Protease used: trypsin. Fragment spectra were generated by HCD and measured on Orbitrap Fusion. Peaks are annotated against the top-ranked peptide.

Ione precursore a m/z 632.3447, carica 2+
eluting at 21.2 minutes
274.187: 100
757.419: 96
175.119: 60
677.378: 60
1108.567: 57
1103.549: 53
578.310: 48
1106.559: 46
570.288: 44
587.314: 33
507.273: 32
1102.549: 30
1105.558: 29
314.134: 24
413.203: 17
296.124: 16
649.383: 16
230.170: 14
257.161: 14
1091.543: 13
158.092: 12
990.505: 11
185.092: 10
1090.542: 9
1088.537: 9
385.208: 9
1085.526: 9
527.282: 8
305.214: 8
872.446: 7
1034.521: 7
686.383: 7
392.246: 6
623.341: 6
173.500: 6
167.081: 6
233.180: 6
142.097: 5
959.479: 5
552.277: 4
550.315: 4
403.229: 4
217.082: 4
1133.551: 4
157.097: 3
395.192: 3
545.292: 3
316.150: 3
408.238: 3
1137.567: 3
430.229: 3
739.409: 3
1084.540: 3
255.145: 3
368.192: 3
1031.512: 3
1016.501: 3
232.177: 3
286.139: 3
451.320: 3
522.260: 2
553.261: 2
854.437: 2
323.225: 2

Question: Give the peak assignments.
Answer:
175.119 → y1
274.187 → y2
403.229 → y3
587.314 → y5
686.383 → y6
757.419 → y7
872.446 → y8
392.246 → b1
507.273 → b2
578.310 → b3
677.378 → b4
990.505 → b7
158.092 → y1-17
257.161 → y2-17
570.288 → y5-17
739.409 → y7-18
854.437 → y8-18
550.315 → a3
649.383 → a4
623.341 → precursor-18(2+)
157.097 → PS-28 internal
167.081 → PS-18 internal
185.092 → PS internal
217.082 → SE internal
286.139 → DAV internal
296.124 → PSE-18 internal
314.134 → PSE internal
316.150 → SEV internal
413.203 → VPSE internal
305.214 → cleaved tag

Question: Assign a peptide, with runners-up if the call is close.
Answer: (+304.21)-SDAVPSEVR
Chance of being right: 0.99